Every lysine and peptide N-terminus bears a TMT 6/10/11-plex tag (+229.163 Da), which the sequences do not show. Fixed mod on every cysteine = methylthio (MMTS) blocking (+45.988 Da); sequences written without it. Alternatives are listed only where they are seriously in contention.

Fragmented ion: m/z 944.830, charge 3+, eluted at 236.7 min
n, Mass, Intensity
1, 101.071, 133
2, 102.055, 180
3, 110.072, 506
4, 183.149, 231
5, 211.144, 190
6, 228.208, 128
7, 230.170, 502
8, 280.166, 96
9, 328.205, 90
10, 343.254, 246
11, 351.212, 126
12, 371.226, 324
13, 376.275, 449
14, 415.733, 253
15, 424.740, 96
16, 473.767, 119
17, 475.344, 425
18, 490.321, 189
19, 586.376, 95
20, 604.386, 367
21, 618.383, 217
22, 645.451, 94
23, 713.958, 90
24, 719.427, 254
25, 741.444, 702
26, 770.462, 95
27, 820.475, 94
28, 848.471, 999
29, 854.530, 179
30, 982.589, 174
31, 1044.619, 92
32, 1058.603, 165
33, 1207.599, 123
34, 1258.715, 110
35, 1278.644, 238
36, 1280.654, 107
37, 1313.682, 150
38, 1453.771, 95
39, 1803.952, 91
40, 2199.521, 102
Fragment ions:
  101.071 imm Q
  102.055 imm E
  110.072 imm H
  183.149 int. PL-CO
  211.144 int. PL
  230.170 cleaved tag
  343.254 b1
  371.226 y4²⁺
  376.275 y1
  475.344 y2
  490.321 b2
  586.376 y3-H2O
  604.386 y3
  618.383 b3
  719.427 b4
  741.444 y4
  820.475 a5
  848.471 b5
  854.530 y5
  982.589 y7
  1058.603 b7
  1207.599 b8
  1278.644 b9
  1313.682 y10
Ranking:
1. LFQTEPLCAIQDSEGAIHEVK (prob. 0.99)
Formula: C119[13C]8H204N28[15N]2O38S2; Monoisotopic mass: 2831.4603 Da; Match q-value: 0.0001; Source protein: Xin actin binding repeat containing 1 (XIRP1, G1U037); Protein positions: 233-253; Measured neutral mass: 2831.468 Da; Residues the ladder does not order: P6-L7, I10-Q11, D12-E14, G15-A16

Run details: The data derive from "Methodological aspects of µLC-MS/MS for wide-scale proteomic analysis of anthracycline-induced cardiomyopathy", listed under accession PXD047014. The sample was prepared from Oryctolagus cuniculus. Conditions of this sample: strain: New Zealand White; material: left ventricular myocardium; tmt channels: daunorubicin-treated and saline control, 3 animals each. Peptides were produced with trypsin as the protease. Fragmentation: HCD; instrument: Q Exactive.